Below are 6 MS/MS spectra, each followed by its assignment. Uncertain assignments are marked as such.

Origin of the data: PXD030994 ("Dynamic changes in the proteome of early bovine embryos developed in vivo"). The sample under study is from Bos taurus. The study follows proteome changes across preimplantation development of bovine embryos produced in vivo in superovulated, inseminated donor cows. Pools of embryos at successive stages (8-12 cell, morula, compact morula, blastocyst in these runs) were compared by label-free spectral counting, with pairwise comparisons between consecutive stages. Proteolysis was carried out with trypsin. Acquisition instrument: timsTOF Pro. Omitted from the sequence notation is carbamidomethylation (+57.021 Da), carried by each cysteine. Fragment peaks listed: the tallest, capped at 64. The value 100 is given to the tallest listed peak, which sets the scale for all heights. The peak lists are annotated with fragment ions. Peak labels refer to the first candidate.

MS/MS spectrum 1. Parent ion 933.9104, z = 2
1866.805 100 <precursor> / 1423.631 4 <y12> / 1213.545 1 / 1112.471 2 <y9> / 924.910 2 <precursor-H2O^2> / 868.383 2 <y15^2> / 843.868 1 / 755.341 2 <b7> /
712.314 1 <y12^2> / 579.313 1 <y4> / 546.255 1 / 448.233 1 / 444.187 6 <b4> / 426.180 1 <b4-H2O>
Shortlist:
1. MPSQPDVSSDEDIQYR - about even, 60%
2. something unlisted - about even, 40%
Precursor neutral mass: 1865.806 Da

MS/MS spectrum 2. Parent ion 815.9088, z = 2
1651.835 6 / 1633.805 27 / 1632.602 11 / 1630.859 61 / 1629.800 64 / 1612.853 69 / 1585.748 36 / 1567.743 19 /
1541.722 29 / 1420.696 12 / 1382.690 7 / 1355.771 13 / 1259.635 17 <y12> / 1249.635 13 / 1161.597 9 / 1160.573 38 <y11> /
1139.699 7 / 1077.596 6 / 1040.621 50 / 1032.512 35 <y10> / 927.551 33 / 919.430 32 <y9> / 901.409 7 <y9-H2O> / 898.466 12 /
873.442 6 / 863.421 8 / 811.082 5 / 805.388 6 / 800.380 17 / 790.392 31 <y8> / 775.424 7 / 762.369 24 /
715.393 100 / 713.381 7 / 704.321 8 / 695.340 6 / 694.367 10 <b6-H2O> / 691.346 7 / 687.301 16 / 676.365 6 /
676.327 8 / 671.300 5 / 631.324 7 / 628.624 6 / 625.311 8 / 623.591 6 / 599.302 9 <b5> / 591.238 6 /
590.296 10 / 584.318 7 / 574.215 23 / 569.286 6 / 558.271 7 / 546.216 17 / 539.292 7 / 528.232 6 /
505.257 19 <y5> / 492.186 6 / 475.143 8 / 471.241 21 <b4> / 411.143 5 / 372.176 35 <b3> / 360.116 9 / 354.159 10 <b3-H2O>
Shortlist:
1. ELEVQLEDAVAEASK - highly likely, 90%
Modifications: none
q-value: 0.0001
Species: Bos taurus
Precursor neutral mass: 1629.803 Da
Order not shown by the fragments: E1-E3, D8-V10, A11-K15
Apparently also in the isolation window: QM[Oxidation]TDVLLVPATDALK (2+), giving 591.238 = b5, 704.321 = b6, 715.393 = y7, 1040.621 = y10, 1139.699 = y11, 1355.771 = y13

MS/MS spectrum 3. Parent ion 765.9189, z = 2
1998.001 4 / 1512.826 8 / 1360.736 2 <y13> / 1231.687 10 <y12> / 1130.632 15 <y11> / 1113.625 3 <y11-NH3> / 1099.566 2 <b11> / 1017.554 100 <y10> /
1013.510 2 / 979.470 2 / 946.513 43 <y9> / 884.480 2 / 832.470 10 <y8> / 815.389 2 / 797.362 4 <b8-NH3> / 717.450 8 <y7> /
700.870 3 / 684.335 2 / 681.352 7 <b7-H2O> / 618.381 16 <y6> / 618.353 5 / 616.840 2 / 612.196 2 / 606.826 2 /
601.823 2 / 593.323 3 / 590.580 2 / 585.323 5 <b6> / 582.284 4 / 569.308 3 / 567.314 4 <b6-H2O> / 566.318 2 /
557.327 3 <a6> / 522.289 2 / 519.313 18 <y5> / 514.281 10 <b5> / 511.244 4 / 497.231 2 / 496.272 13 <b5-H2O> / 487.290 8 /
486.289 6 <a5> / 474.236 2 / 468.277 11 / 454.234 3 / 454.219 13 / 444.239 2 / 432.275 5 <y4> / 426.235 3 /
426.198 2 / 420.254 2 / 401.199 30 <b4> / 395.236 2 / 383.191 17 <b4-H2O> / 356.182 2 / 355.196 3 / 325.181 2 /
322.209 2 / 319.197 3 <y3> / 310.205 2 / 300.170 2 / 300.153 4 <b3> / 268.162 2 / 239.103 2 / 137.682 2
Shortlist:
1. GLETIANDVVSLATK - almost certain, 99%
Modifications: none
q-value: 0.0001
Species: Bos taurus
Precursor neutral mass: 1529.823 Da
Order not shown by the fragments: G1-L2, A13-K15

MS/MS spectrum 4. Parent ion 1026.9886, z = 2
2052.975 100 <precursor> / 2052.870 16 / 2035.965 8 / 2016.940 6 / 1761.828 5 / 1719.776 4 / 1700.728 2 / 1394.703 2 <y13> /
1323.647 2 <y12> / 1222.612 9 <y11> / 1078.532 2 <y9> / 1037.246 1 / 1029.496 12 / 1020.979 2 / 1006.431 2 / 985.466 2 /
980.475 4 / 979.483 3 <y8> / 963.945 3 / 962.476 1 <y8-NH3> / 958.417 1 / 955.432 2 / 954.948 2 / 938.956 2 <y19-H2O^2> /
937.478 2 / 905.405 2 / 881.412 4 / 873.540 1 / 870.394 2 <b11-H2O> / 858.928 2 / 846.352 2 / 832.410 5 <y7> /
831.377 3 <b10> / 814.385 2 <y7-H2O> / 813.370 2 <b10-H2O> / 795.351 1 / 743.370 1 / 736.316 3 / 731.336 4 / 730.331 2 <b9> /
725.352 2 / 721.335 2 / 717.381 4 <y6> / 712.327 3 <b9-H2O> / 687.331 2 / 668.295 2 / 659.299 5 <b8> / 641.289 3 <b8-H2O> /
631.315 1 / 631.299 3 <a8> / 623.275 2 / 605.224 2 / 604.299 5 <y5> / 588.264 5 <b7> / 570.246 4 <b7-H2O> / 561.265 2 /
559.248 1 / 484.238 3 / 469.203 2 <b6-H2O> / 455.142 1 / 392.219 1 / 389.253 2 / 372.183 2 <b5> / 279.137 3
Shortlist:
1. GTGGVDTAATGSVFDISNLDR - almost certain, 99%
Modifications: none
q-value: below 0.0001
Precursor neutral mass: 2051.963 Da
Order not shown by the fragments: G1-V5, D6-T7, G11-S12, S17-R21

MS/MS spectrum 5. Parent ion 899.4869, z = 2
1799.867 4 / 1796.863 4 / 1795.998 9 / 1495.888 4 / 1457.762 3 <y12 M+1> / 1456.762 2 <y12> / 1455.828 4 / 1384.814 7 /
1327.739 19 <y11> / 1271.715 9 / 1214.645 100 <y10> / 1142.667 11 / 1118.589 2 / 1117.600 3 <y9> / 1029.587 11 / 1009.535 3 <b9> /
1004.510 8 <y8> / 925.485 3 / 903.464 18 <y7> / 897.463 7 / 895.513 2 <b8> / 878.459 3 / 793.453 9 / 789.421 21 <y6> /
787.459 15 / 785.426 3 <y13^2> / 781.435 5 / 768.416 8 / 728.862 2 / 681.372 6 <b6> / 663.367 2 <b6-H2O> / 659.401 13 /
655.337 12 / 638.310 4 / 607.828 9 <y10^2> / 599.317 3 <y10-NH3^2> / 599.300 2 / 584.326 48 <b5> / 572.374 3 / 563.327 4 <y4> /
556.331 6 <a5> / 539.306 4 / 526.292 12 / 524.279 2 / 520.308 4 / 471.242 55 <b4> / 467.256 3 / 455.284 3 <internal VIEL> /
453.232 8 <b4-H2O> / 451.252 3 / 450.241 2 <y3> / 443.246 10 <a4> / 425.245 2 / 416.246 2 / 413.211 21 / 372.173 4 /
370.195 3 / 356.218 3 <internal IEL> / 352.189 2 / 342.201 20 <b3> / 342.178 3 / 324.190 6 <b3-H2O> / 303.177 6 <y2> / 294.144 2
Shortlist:
1. EVIELPLTNPELFQR - almost certain, 99%
Modifications: none
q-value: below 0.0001
Species: Bos taurus
Precursor neutral mass: 1796.959 Da
Order not shown by the fragments: E1-V2, P10-E11, Q14-R15
Apparently also in the isolation window: NVQALEIELQSQLALK (2+), giving 413.211 = b4, 526.292 = b5, 572.374 = y5, 655.337 = b6, 659.401 = y6, 768.416 = b7, 787.459 = y7, 897.463 = b8, 1029.587 = y9, 1142.667 = y10, 1271.715 = y11, 1455.828 = y13

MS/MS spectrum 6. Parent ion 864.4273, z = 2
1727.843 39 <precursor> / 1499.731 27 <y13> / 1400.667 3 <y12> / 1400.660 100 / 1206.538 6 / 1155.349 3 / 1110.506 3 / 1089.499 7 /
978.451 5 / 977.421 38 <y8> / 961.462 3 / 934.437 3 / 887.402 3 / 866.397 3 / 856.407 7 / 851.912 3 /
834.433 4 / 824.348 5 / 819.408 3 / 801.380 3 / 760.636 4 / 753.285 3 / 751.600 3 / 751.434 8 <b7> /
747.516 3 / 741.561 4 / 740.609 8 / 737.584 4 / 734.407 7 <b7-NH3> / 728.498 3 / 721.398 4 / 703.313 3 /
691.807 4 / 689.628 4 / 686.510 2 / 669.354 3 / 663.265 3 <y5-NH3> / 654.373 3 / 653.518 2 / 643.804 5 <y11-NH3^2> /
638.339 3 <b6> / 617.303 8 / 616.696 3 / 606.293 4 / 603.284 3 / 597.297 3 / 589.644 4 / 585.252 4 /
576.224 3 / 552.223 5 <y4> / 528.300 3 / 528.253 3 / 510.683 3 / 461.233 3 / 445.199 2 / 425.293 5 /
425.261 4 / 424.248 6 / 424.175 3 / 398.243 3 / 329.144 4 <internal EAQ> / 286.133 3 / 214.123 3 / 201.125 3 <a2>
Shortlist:
1. EVVPVNIPEAQEEM[Oxidation]K - highly likely, 90%
Modifications: oxidation on M14
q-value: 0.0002
Species: Bos taurus
Precursor neutral mass: 1726.840 Da
Order not shown by the fragments: E1-V2, P4-N6, P8-Q11, E12-K15